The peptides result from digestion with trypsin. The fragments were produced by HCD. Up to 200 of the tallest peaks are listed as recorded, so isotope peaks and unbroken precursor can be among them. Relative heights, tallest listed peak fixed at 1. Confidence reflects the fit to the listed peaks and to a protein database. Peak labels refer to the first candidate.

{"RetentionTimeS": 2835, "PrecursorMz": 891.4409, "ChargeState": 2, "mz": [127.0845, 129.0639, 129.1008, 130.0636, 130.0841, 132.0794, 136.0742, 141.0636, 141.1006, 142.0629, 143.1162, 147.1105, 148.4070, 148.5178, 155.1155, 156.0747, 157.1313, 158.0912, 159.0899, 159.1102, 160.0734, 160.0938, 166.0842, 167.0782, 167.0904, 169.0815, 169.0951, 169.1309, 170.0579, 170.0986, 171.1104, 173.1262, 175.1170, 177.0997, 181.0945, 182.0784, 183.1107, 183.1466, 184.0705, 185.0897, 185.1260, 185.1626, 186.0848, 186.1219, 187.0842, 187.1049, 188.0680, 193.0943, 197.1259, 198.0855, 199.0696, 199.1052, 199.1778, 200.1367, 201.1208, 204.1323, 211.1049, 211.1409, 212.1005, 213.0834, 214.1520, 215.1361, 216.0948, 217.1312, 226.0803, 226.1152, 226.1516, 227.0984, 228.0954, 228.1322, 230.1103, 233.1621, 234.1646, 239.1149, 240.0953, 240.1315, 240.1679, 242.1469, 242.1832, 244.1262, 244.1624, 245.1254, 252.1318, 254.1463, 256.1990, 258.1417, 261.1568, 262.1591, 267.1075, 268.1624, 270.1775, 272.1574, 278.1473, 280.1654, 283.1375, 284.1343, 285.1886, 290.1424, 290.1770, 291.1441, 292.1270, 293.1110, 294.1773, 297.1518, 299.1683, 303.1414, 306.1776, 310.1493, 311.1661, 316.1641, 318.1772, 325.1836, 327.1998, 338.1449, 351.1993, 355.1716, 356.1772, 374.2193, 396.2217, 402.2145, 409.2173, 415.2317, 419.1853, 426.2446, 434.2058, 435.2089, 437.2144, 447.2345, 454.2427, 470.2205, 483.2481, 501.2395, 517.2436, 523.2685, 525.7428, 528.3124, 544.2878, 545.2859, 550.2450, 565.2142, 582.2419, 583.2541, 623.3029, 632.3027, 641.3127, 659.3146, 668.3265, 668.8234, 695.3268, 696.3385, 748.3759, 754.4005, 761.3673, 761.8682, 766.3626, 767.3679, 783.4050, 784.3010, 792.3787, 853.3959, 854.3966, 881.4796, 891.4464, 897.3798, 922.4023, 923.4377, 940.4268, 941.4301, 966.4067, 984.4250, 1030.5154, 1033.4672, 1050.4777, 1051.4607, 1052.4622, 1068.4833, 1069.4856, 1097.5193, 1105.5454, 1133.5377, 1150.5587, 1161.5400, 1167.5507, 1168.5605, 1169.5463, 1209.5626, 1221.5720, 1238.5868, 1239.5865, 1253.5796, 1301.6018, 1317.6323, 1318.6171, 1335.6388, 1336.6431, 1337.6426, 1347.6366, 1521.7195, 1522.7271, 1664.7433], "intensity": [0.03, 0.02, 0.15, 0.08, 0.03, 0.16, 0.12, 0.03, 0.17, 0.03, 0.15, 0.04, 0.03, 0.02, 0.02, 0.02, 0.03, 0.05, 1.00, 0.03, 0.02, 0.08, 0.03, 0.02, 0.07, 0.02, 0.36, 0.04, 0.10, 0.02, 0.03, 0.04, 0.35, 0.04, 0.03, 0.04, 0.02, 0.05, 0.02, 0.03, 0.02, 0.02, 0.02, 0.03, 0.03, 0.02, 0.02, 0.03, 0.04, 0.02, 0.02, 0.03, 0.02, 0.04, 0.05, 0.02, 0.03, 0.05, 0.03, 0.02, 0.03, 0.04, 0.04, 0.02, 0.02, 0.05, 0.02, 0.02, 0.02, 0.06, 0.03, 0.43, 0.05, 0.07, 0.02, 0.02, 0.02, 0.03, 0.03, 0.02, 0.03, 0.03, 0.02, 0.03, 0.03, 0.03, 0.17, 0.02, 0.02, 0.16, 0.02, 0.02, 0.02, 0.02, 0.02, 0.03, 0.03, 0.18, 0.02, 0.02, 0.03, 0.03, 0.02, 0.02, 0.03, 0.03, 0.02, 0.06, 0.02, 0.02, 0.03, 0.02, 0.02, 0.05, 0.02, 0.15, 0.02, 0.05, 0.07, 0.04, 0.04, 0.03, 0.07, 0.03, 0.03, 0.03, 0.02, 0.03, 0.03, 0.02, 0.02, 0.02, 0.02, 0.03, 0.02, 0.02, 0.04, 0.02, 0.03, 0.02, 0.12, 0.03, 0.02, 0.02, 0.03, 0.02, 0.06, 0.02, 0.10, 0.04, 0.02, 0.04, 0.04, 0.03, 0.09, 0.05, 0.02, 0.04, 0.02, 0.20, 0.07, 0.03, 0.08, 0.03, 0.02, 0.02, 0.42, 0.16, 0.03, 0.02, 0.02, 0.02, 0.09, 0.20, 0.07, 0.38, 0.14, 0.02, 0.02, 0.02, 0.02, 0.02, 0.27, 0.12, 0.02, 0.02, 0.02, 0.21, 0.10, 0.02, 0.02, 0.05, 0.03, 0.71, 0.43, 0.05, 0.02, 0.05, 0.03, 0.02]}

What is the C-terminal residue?
Arginine, symbol R.

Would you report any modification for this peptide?
Modifications to report: none.

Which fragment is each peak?
175.1170 is y_1, 290.1424 is y_2, 419.1853 is y_3, 582.2419 is y_4, 695.3268 is y_5, 766.3626 is y_6, 853.3959 is y_7, 940.4268 is y_8, 1068.4833 is y_9, 1167.5507 is y_10, 1238.5868 is y_11, 1335.6388 is y_12, 668.3265 is y_12^2, 1521.7195 is y_13, 761.3673 is y_13^2, 261.1568 is b_2, 447.2345 is b_3, 544.2878 is b_4, 158.0912 is y_1-NH3, 565.2142 is y_4-NH3, 1050.4777 is y_9-H2O, 1051.4607 is y_9-NH3, 525.7428 is y_9-H2O^2, 1221.5720 is y_11-NH3, 1317.6323 is y_12-H2O, 1318.6171 is y_12-NH3, 659.3146 is y_12-H2O^2, 233.1621 is a_2, 141.1006 is internal PA-CO, 143.1162 is internal AV-CO, 157.1313 is internal AL-CO, 169.0951 is internal PA, 171.1104 is internal AV, 185.1260 is internal AL, 198.0855 is internal QS-H2O, 200.1367 is internal VQ-CO, 216.0948 is internal QS, 228.1322 is internal VQ, 254.1463 is internal SAL-H2O, 268.1624 is internal PAV, 272.1574 is internal SAL, 284.1343 is internal WP, 293.1110 is internal YE, 299.1683 is internal AVQ, 355.1716 is internal WPA, 396.2217 is internal PAVQ, 454.2427 is internal WPAV, 483.2481 is internal PAVQS, 136.0742 is imm. Y, 159.0899 is imm. W, 160.0938 is imm. W isotope, 170.0986 is internal PA isotope, 234.1646 is a_2 isotope, 262.1591 is b_2 isotope, 291.1441 is y_2 isotope, 356.1772 is internal WPA isotope, 545.2859 is b_4 isotope, 668.8234 is y_12^2 isotope, 761.8682 is y_13^2 isotope, 767.3679 is y_6 isotope, 854.3966 is y_7 isotope, 941.4301 is y_8 isotope, 1052.4622 is y_9-NH3 isotope, 1069.4856 is y_9 isotope, 1168.5605 is y_10 isotope, 1239.5865 is y_11 isotope, 1336.6431 is y_12 isotope, 1337.6426 is y_12 2nd isotope, 1522.7271 is y_13 isotope

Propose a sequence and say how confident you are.
FIWPAVQSSALYEDR
Match confidence: 0.90